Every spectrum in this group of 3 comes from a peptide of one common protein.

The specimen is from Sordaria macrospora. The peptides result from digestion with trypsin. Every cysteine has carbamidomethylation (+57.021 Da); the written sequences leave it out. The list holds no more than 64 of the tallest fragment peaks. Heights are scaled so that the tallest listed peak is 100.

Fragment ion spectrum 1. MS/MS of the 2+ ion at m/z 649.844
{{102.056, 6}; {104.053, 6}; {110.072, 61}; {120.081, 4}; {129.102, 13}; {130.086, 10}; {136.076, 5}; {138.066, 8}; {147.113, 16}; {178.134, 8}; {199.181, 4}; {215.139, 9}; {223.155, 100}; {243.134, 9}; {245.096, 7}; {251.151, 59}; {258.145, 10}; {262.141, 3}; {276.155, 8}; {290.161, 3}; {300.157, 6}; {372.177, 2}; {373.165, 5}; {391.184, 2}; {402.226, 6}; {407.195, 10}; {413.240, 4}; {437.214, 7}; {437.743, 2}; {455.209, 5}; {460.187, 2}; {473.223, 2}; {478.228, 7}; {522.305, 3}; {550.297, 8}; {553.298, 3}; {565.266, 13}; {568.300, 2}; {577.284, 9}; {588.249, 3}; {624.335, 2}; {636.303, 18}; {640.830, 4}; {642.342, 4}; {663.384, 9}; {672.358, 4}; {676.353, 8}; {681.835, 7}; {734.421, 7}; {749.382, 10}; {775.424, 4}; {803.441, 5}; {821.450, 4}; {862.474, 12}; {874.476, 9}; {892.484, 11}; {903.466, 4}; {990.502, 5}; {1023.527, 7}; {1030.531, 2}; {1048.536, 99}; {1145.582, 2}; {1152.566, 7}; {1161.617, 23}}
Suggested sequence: HIGELIASAMEK - 99%
Identified fragments:
223.155	a2
1048.536	y10
110.072	immonium H
251.151	b2
1161.617	y11
636.303	y6
147.113	y1
565.266	y5
129.102	y1-H2O
862.474	y8
892.484	b9
749.382	y7
258.145	y2-H2O
407.195	y3
130.086	y1-NH3
874.476	b9-H2O
663.384	b6
550.297	b5
276.155	y2
1023.527	b10
734.421	b7
478.228	y4
437.214	b4
1152.566	b11
104.053	immonium M
402.226	b8-H2O 2+
300.157	IGE internal
102.056	immonium E
803.441	b8-H2O
821.450	b8
413.240	IGEL internal
640.830	precursor-H2O 2+
290.161	b3-H2O
522.305	a5
1030.531	y10-H2O
437.743	b9-H2O 2+
Likely also present: LEETIPM[Oxidation]QSQVVSVEDK, charge 3, m/z 649.99; its peaks: b2 243.134, y2 262.141, b3 372.177, y3 391.184, b4 473.223, y5 577.284, y6 676.353, y7 775.424

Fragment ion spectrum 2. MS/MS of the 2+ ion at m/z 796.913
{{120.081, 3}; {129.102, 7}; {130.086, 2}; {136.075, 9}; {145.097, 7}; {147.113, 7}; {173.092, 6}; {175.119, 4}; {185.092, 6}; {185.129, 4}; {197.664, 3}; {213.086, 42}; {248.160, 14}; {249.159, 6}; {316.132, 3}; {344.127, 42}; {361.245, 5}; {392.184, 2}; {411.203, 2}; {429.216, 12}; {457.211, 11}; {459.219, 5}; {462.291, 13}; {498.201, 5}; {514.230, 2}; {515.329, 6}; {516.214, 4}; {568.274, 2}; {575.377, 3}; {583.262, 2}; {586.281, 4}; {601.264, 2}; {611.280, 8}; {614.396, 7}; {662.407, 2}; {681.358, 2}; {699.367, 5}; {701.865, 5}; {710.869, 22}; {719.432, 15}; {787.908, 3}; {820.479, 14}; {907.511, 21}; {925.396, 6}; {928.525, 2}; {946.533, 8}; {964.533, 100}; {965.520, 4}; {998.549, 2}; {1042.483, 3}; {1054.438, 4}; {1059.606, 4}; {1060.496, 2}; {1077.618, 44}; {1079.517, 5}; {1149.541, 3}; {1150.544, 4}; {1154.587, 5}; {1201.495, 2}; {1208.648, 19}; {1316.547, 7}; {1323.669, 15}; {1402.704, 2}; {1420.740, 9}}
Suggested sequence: ATPDMLGSTGSITITK - 99%
Identified fragments:
964.533	y10
1077.618	y11
344.127	PDM internal
213.086	PD internal
710.869	y14 2+
907.511	y9
1208.648	y12
1323.669	y13
719.432	y7
248.160	y2
820.479	y8
462.291	y4
457.211	PDML internal
1420.740	y14
611.280	b6-H2O
946.533	y10-H2O
129.102	y1-H2O
145.097	a2
147.113	y1
185.092	PD-CO internal
173.092	b2
361.245	y3
701.865	y14-H2O 2+
498.201	b5-H2O
1059.606	y11-H2O
516.214	b5
575.377	y5
787.908	precursor-H2O 2+
130.086	y1-NH3
601.264	PDMLGS internal
662.407	y6
514.230	PDMLG internal

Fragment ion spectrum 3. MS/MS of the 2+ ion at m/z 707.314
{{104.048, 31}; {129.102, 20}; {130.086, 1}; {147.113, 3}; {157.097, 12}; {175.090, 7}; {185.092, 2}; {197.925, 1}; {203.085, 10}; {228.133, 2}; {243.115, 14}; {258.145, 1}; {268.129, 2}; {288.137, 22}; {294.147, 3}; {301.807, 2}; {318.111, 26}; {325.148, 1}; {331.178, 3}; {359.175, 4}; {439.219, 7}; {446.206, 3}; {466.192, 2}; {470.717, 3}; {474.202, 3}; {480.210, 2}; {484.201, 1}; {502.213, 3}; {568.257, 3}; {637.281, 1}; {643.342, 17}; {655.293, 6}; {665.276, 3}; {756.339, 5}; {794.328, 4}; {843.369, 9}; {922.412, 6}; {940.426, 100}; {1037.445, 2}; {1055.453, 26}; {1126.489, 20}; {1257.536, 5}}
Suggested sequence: GVMADPSTSEYEK - 99%
Identified fragments:
940.426	y8
1055.453	y9
318.111	MAD internal
288.137	b3
129.102	a2
1126.489	y10
157.097	b2
203.085	MA internal
843.369	y7
175.090	MA-CO internal
439.219	y3
922.412	y8-H2O
655.293	y5
756.339	y6
1257.536	y11
359.175	b4
502.213	PSTSE internal
474.202	b5
470.717	y8 2+
147.113	y1
331.178	a4
568.257	y4
446.206	a5
665.276	PSTSEY internal
1037.445	y9-H2O
185.092	PS internal
130.086	y1-NH3
637.281	y5-H2O
258.145	y2-H2O

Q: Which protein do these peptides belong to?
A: Heat shock protein 60 (SMACR_02337, A0A8S8ZTK5).

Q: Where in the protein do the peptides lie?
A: HIGELIASAMEK (180-191), ATPDMLGSTGSITITK (335-350), GVMADPSTSEYEK (374-386).

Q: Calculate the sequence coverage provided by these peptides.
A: Coverage 7% (41/574 residues).